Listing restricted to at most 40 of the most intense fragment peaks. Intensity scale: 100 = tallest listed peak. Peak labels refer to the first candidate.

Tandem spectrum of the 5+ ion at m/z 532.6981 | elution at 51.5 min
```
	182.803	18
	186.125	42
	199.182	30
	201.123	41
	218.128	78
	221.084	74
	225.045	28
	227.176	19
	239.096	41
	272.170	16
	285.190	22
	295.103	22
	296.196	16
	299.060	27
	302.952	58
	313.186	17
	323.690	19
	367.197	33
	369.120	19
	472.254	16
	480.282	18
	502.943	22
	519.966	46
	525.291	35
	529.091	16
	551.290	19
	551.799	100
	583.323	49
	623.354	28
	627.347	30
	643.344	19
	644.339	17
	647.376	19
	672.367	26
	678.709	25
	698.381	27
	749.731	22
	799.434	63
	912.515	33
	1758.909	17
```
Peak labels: 367.197 = y_3+ +GYK, 480.282 = y_4+ +L, 627.347 = y_5+ +F, 698.381 = y_6+ +A, 799.434 = y_7+ +T, 912.515 = y_8+ +L, 525.291 = y_9++ +H, 623.354 = y_11++ +PV, 519.966 = y_14+++ +PSK, 749.731 = y_20+++, 186.125 = b_2+ +GK, 285.190 = b_3+ +V, 647.376 = b_6+ +KSF, 551.799 = b_10++, 472.254 = b_13+++ +PSK, 583.323 = b_16+++ +PVH, 529.091 = p-H2O^5, 313.186 = int. PSK
Ranked matches:
1) GKVKSFPKDDPSKPVHLTAFLGYK (99%)
Modified residues: none
Elemental formula: C125H195N31O33
Theoretical neutral mass: 2658.4534 Da
Mass error: +0.3 ppm
Explained intensity: 48%
Backbone bonds with an ion: 13 of 23
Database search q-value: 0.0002
From protein: Large ribosomal subunit protein uL3 (RPL3, P39023)
Location: 27-50
Residues whose order the peaks leave open: G1-K2, S5-F6, P7-D10, P11-K13, P14-V15, G22-K24

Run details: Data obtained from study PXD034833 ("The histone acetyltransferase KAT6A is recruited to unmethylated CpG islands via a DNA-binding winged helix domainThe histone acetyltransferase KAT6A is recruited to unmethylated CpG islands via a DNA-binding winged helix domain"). The sample comes from Homo sapiens. Recorded for this sample: strain: HEK293; material: cells; extract: FLAG immunoprecipitation. Cleavage enzyme: trypsin. Setup: Q Exactive HF, HCD.